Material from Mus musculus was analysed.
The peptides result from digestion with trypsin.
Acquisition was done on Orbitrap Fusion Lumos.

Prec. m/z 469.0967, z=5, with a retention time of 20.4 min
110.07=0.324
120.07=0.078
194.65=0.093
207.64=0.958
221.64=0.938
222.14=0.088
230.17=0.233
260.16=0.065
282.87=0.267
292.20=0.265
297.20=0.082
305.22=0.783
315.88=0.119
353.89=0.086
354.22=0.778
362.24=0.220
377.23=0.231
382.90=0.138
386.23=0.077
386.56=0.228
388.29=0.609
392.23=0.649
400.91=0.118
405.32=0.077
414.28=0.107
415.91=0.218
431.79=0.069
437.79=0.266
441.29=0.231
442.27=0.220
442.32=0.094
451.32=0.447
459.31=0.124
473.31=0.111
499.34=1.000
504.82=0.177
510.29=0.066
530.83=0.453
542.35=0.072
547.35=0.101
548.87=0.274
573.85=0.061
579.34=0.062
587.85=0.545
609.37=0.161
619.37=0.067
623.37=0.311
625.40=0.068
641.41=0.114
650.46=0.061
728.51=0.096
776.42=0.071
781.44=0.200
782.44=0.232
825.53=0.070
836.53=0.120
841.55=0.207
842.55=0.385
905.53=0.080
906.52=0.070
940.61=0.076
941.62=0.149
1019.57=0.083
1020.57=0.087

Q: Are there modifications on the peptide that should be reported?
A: Yes. What should be reported: a TMTpro tag on the N-terminus, a TMTpro tag on K2, a TMTpro tag on K9 and a TMTpro tag on K10.

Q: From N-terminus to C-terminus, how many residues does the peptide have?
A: Number of residues: 10.

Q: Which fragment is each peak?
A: {"451.32": "y1", "442.32": "y2++", "499.34": "y3++", "548.87": "y4++", "641.41": "y6++", "442.27": "b1", "221.64": "b1++", "437.79": "b2++", "292.20": "b2+++", "473.31": "b3++", "315.88": "b3+++", "530.83": "b4++", "354.22": "b4+++", "587.85": "b5++", "392.23": "b5+++", "623.37": "b6++", "415.91": "b6+++", "579.34": "b5-NH3++", "414.28": "a1", "547.35": "int(NK(tmtpro))", "619.37": "int(K(tmtpro)AD)", "110.07": "imm(H)", "305.22": "tag ion"}

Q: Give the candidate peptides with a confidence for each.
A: (tmtpro)-HK(tmtpro)ADNAVNK(tmtpro)K(tmtpro), probability 99%

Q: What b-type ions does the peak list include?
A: b1, b2, b3, b4, b5 and b6.